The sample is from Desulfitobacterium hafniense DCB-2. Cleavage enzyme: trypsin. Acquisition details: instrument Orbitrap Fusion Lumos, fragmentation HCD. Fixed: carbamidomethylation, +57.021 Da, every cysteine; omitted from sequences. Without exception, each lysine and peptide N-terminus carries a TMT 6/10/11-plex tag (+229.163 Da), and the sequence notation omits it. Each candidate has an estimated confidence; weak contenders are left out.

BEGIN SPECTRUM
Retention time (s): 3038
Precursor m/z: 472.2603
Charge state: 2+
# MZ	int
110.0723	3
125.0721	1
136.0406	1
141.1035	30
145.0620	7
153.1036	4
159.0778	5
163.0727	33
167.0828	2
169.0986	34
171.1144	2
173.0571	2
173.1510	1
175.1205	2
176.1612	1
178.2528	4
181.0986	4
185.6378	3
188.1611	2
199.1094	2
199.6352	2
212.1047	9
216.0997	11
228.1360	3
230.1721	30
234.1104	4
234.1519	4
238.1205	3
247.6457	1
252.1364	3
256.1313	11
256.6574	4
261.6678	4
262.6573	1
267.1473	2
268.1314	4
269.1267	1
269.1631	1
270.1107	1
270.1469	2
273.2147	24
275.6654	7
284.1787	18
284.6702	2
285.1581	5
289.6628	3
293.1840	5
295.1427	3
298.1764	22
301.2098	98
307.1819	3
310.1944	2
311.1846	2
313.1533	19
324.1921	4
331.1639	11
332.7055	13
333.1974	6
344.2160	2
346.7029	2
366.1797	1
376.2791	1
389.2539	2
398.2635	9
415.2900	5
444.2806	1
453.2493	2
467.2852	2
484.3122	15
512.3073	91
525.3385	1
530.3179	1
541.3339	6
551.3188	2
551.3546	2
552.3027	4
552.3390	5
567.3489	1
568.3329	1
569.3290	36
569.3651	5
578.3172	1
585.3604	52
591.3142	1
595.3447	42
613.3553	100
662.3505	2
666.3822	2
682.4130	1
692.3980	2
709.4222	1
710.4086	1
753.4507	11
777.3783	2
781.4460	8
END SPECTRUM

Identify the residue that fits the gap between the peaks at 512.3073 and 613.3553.
Observed 101.0480, residue mass 101.0477, matched to threonine (T).

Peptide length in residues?
8 residues long.

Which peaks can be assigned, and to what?
- y2 +SG, 163.0727
- y3 +A, 234.1104
- y4 +P, 331.1639
- b1 +A, 301.2098
- b2 +P, 398.2635
- b3 +N, 512.3073
- b4 +T, 613.3553
- b5 +P, 710.4086
- b6 +A, 781.4460
- y2-H2O, 145.0620
- y3-H2O, 216.0997
- y4-H2O, 313.1533
- b4-H2O, 595.3447
- b5-H2O, 692.3980
- a1, 273.2147
- a3, 484.3122
- a4, 585.3604
- a5, 682.4130
- a6, 753.4507
- internal-PA-CO, 141.1035
- internal-AS, 159.0778
- internal-PA, 169.0986
- internal-TP-CO, 171.1144
- internal-TP-H2O, 181.0986
- internal-TP, 199.1094
- internal-PN, 212.1047
- internal-PAS-H2O, 238.1205
- internal-TPA-H2O, 252.1364
- internal-PAS, 256.1313
- internal-TPA, 270.1469
- cleaved tag, 230.1721

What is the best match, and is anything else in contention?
{"APNTPASG": 0.98}

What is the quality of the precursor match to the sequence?
The expected m/z is 472.2560, making the error +9.2 ppm.

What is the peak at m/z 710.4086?
It is b5 at m/z 710.4086: the first 5 residues (APNTP), charge 1+.